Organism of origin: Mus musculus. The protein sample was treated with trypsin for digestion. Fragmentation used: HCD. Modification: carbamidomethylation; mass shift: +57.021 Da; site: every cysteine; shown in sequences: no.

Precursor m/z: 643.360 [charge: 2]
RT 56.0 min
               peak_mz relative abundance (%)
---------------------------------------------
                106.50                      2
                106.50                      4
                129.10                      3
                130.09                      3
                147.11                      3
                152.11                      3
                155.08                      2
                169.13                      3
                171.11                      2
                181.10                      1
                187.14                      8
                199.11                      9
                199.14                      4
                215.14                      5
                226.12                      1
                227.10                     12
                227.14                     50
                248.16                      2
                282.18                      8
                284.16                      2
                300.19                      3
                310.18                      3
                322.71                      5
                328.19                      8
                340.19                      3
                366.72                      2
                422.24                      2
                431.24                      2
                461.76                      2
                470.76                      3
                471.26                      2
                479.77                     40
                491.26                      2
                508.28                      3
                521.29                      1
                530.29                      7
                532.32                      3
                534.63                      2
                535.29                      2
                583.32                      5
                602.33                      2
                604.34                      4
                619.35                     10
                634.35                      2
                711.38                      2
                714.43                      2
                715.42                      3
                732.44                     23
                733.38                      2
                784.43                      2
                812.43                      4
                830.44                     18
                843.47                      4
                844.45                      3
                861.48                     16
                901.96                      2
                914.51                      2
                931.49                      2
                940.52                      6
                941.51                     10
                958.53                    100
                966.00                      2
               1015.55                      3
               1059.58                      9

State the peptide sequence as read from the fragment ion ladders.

The neutral mass is 1284.705 Da for the 2+ precursor at m/z 643.360.

y series read C-terminus first; origin at water plus a proton (19.018):
y1 147.11: +128.09 = K
y2 248.16: +101.05 = T
y4 532.32: +284.16 = perhaps Q + R (order unknown)
y5 619.35: +87.03 = S
y6 732.44: +113.09 = L/I
y7 861.48: +129.04 = E
y8 958.53: +97.05 = P
y9 1059.58: +101.05 = T
From the last y ion to the whole peptide (MH+): 226.13 = unidentified residues

From the N-terminus, the b series, with one proton (1.007) as its origin:
b(n) 227.14: +226.13 = unidentified residues
b(n) 328.19: +101.05 = T

These steps get as far as [226.13 Da]TPELS[284.16 Da]TK, leaving the gaps open. I and L are not distinguished.

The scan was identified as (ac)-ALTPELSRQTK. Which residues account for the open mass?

(ac)-AL weighs 226.132, for the gap of 226.13.
RQ weighs 284.160, for the gap of 284.16.
Its calculated mass is 1284.704 Da, and the precursor gives 1284.705.

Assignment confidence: 0.99
Annotation: 147.11 y1+ | 248.16 y2+ | 532.32 y4+ | 619.35 y5+ | 310.18 y5++ | 732.44 y6+ | 366.72 y6++ | 861.48 y7+ | 431.24 y7++ | 958.53 y8+ | 479.77 y8++ | 1059.58 y9+ | 530.29 y9++ | 227.14 b2+ | 328.19 b3+ | 129.10 y1-H2O+ | 130.09 y1-NH3+ | 602.33 y5-NH3+ | 714.43 y6-H2O+ | 715.42 y6-NH3+ | 843.47 y7-H2O+ | 844.45 y7-NH3+ | 422.24 y7-H2O++ | 940.52 y8-H2O+ | 941.51 y8-NH3+ | 470.76 y8-H2O++ | 471.26 y8-NH3++ | 521.29 y9-H2O++ | 199.14 a2+ | 300.19 a3+ | 634.35 precursor-H2O++ | 171.11 internal TP-CO | 181.10 internal TP-H2O | 187.14 internal LT-CO | 199.11 internal TP | 215.14 internal LT | 227.10 internal PE | 340.19 internal PEL | 583.32 internal PELSR | 711.38 internal PELSRQ